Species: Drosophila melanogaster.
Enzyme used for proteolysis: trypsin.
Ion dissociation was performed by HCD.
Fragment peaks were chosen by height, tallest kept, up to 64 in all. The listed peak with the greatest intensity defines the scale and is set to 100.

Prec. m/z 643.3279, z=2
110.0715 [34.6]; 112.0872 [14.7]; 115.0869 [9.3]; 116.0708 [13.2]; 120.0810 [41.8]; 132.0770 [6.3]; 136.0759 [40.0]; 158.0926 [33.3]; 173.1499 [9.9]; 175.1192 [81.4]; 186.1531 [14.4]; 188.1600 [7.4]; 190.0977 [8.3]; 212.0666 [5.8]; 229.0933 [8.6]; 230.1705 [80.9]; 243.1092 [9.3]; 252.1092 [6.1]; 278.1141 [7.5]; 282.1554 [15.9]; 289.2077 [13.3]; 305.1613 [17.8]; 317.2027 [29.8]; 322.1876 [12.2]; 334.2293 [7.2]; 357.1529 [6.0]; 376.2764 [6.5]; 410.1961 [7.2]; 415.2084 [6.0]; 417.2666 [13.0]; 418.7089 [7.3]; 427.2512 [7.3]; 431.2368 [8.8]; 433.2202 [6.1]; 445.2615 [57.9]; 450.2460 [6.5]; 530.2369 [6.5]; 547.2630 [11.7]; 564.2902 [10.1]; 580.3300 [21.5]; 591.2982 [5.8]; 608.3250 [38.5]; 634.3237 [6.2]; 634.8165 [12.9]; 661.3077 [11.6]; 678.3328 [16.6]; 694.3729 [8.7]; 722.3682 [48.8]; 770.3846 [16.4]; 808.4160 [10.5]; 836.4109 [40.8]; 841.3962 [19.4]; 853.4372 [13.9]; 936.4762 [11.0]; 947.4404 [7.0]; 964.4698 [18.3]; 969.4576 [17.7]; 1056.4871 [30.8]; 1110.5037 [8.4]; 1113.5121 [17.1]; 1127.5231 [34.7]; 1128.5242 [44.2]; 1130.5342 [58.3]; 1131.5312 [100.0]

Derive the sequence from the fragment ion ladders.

The precursor m/z of 643.3279 at charge 2+ translates to a neutral mass of 1284.641 Da.

y series, read from the C-terminus, beginning at water plus a proton (19.018):
y1 175.1192: +156.1014 = R
y2 322.1876: +147.0684 = F
y3 450.2460: +128.0584 = Q
y4 564.2902: +114.0442 = N
y5 678.3328: +114.0426 = N
y6 841.3962: +163.0634 = Y
y7 969.4576: +128.0614 = Q
MH+ minus the last y ion: 316.19 = S with the terminal +229.16

In the b series, reading runs from the N-terminus and begins at a proton (1.007):
b1 317.2027: +316.1954 = S with the terminal +229.16
b2 445.2615: +128.0588 = Q
b3 608.3250: +163.0635 = Y
b4 722.3682: +114.0432 = N
b5 836.4109: +114.0427 = N
b6 964.4698: +128.0589 = Q
Difference between MH+ less water and the last b ion: 303.17 = tentatively F + R, order unknown

The match is [TMT6plex]-SQYNNQFR (calculated mass 1284.641 Da).

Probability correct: 0.99
Peak identities: imm. R-NH3 = 112.0872; imm. F = 120.0810; imm. Y = 136.0759; y1-NH3 = 158.0926; y1 = 175.1192; NN internal = 229.0933; intact tag = 230.1705; NQ internal = 243.1092; YN internal = 278.1141; a1 = 289.2077; y2-NH3 = 305.1613; b1 = 317.2027; y2 = 322.1876; NNQ internal = 357.1529; a2 = 417.2666; b2-H2O = 427.2512; y3-NH3 = 433.2202; b2 = 445.2615; y3 = 450.2460; y4-NH3 = 547.2630; y4 = 564.2902; a3 = 580.3300; b3-NH3 = 591.2982; b3 = 608.3250; precursor-H2O++ = 634.3237; precursor-NH3++ = 634.8165; y5-NH3 = 661.3077; y5 = 678.3328; a4 = 694.3729; b4 = 722.3682; a5 = 808.4160; b5 = 836.4109; y6 = 841.3962; a6 = 936.4762; b6-NH3 = 947.4404; b6 = 964.4698; y7 = 969.4576